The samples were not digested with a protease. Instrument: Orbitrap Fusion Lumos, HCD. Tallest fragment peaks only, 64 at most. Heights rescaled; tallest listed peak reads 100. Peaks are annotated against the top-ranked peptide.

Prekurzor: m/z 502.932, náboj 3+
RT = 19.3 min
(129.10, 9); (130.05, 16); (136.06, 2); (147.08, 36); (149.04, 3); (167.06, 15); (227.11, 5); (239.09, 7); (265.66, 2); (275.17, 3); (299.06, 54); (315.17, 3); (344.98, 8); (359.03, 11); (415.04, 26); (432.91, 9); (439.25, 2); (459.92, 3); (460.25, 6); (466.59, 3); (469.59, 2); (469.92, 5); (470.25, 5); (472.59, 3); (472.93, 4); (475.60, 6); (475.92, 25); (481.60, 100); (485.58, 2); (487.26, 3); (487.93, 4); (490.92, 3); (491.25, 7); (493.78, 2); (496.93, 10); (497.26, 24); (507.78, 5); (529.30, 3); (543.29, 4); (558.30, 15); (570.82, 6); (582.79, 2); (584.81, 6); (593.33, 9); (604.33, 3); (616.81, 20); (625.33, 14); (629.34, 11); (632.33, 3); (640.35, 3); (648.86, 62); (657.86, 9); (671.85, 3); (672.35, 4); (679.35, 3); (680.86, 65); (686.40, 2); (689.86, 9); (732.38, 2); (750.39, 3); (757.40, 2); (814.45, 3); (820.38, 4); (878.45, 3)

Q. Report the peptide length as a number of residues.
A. The peptide has 14 residues.

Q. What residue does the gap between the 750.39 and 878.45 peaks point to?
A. Gap: 128.06 | Match: glutamine (Q) | Residue mass: 128.06

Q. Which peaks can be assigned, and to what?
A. 130.05 = y1-NH3, 147.08 = y1, 227.11 = b2-NH3, 275.17 = y2, 315.17 = b7++, 481.60 = precursor-CH4SO+++, 487.26 = b5, 496.93 = precursor-H2O+++, 497.26 = precursor-NH3+++, 507.78 = b10++, 543.29 = b11++, 558.30 = b6, 582.79 = y11++, 616.81 = b12++, 629.34 = b7, 632.33 = y12++, 671.85 = b13-H2O++, 672.35 = b13-NH3++, 680.86 = b13++, 686.40 = y6-CH4SO, 732.38 = y6-H2O, 750.39 = y6, 757.40 = b8, 814.45 = y7-CH4SO, 878.45 = y7

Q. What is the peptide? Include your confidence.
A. SRVGSAAQTRAM(ox)KQ
Reliability: near certain, 99%

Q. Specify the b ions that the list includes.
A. b5, b6, b7, b8, b10, b11, b12 and b13.

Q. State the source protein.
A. ATP synthase F(1) complex subunit alpha, mitochondrial (ATP5F1A, P25705), residues 415 to 428.

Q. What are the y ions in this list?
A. y1, y2, y6, y7, y11 and y12.